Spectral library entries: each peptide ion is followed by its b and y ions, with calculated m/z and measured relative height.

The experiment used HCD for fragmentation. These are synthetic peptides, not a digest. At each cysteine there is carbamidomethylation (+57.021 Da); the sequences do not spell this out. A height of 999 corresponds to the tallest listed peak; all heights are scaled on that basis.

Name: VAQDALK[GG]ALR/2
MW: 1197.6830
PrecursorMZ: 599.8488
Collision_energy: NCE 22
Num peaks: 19
171.113 170 b2
175.119 290 y1
288.203 220 y2
299.171 240 b3
359.240 430 y3
414.198 170 b4
485.235 210 b5
514.796 999 y8++
550.315 669 y9++
598.320 230 b6
601.378 609 y4
714.462 470 y5
785.499 330 y6
840.457 320 b7
900.526 709 y7
911.495 170 b8
1024.579 290 b9
1028.585 320 y8
1099.622 40 y9

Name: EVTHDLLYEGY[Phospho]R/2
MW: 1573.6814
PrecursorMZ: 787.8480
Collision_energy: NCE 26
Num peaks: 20
175.119 150 y1
229.118 80 b2
330.166 40 b3
467.225 200 b4
475.170 300 y3
582.252 260 b5
604.213 180 y4
623.269 689 y9++
673.792 999 y10++
695.336 270 b6
723.327 150 y11++
767.276 739 y5
808.420 450 b7
880.360 460 y6
971.483 140 b8
993.444 450 y7
1100.526 60 b9
1108.471 719 y8
1245.530 70 y9
1346.578 130 y10

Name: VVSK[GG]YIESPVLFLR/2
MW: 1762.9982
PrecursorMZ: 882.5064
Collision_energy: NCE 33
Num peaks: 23
175.119 70 y1
199.144 130 b2
286.176 20 b3
288.203 70 y2
416.258 20 y7++
435.271 120 y3
528.314 60 b4
548.355 80 y4
647.424 20 y5
691.377 100 b5
739.922 50 y11++
744.477 350 y6
783.438 70 y12++
804.461 50 b6
831.509 579 y7
832.972 10 y13++
933.504 30 b7
960.551 869 y8
1020.536 20 b8
1073.635 859 y9
1236.699 999 y10
1478.837 40 y11
1565.869 130 y12

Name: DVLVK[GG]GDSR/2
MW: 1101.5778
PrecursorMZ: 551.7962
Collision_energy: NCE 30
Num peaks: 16
175.119 30 y1
215.103 539 b2
262.151 210 y2
328.187 509 b3
338.672 120 y5++
377.178 30 y3
388.206 290 y6++
427.255 80 b4
434.199 579 y4
444.749 619 y7++
494.283 40 y8++
669.393 40 b5
676.337 999 y5
775.406 719 y6
841.441 10 b7
888.490 500 y7

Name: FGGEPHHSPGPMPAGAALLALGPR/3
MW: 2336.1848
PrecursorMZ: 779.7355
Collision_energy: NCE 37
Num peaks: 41
175.119 170 y1
205.097 150 b2
262.119 160 b3
272.172 80 y2
329.193 160 y3
391.161 110 b4
425.186 110 b8++
442.277 160 y4
473.712 30 b9++
502.223 390 b10++
513.314 330 y5
550.749 270 b11++
553.838 90 y12++
616.269 180 b12++
625.273 100 b6
626.398 380 y6
664.796 30 b13++
700.314 30 b14++
728.825 40 b15++
739.482 340 y7
744.921 40 y16++
762.332 220 b7
764.344 70 b16++
799.862 40 b17++
810.520 440 y8
849.364 360 b8
881.557 150 y9
925.496 20 y19++
938.578 739 y10
946.417 20 b9
974.023 30 y20++
1003.438 370 b10
1009.615 460 y11
1100.491 10 b11
1106.668 999 y12
1231.531 140 b12
1237.708 60 y13
1334.761 10 y14
1391.783 10 y15
1488.836 60 y16
1575.868 10 y17

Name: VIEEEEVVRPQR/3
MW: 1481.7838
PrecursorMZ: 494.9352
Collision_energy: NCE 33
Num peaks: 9
175.119 40 y1
213.160 70 b2
377.738 30 y6++
400.230 40 y3
442.259 50 y7++
506.780 90 y8++
571.302 180 y9++
635.823 999 y10++
692.365 250 y11++

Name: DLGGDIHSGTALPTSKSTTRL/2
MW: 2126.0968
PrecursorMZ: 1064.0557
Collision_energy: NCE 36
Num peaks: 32
229.118 210 b2
286.140 70 b3
288.203 20 y2
343.161 120 b4
389.251 50 y3
458.188 380 b5
490.298 60 y4
571.272 110 b6
577.330 150 y5
705.425 70 y6
708.331 320 b7
710.394 40 y14++
778.923 350 y15++
792.457 100 y7
795.363 150 b8
835.465 120 y16++
852.385 60 b9
892.979 20 y17++
893.505 50 y8
921.489 30 y18++
950.000 70 y19++
953.432 80 b10
990.558 999 y9
998.508 40 b20++
1024.469 120 b11
1103.642 200 y10
1137.553 110 b12
1174.679 150 y11
1275.727 70 y12
1332.748 220 y13
1419.780 240 y14
1556.839 20 y15

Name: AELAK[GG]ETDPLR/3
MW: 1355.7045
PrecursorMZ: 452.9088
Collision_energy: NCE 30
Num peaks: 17
175.119 130 y1
193.132 90 y3++
201.087 460 b2
250.645 10 y4++
288.203 50 y2
314.171 110 b3
385.256 999 y3
486.759 200 y7++
500.283 170 y4
522.278 160 y8++
578.820 100 y9++
601.330 280 y5
627.346 20 b5
730.373 420 y6
756.389 10 b6
972.511 80 y7
1043.548 60 y8

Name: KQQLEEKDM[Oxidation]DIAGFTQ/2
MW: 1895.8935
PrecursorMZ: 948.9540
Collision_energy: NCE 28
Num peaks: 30
147.076 380 y1
248.124 999 y2
257.161 120 b2
385.219 150 b3
395.193 130 y3
452.214 160 y4
498.303 200 b4
523.251 300 y5
573.777 40 b9++
627.346 230 b5
631.290 170 b10++
636.335 90 y6
687.832 110 b11++
723.351 210 b12++
751.362 20 y7
751.861 120 b13++
756.389 260 b6
825.396 569 b14++
875.919 599 b15++
884.484 190 b7
884.907 90 y15++
898.398 20 y8
999.511 120 b8
1141.519 70 y10
1146.546 40 b9
1261.573 100 b10
1270.562 70 y11
1374.657 200 b11
1399.605 40 y12
1445.694 110 b12

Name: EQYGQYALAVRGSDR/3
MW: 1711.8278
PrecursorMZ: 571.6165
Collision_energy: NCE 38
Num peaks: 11
175.119 480 y1
258.108 130 b2
345.188 30 y6++
380.707 120 y7++
434.199 140 y4
437.249 130 y8++
472.767 360 y9++
554.299 559 y10++
618.328 210 y11++
646.839 999 y12++
728.371 659 y13++

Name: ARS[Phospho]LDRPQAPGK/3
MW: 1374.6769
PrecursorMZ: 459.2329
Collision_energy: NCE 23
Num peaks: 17
147.113 230 y1
204.134 40 y2
228.146 50 b2
299.171 40 y6++
301.187 130 y3
372.224 50 y4
377.222 350 y7++
390.182 470 b6++
395.144 60 b3
434.735 90 y8++
491.277 210 y9++
502.737 120 b8++
538.256 500 b9++
574.777 90 y10++
597.336 260 y6
615.293 999 b11++
623.255 160 b5

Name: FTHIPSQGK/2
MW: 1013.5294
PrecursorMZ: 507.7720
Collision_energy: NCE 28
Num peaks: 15
147.113 30 y1
204.134 70 y2
249.123 50 b2
332.193 20 y3
383.714 719 y7++
386.182 430 b3
419.225 40 y4
434.238 210 y8++
499.266 310 b4
516.278 999 y5
629.362 280 y6
766.421 140 y7
811.410 20 b7
867.468 20 y8
868.431 20 b8

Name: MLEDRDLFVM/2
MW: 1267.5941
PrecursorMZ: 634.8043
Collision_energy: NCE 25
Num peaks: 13
150.058 290 y1
245.132 70 b2
249.127 280 y2
396.195 30 y3
437.210 30 b7++
510.745 160 b8++
560.279 90 b9++
760.329 30 b6
873.413 210 b7
1020.482 999 b8
1024.477 210 y8
1119.550 380 b9
1137.561 50 y9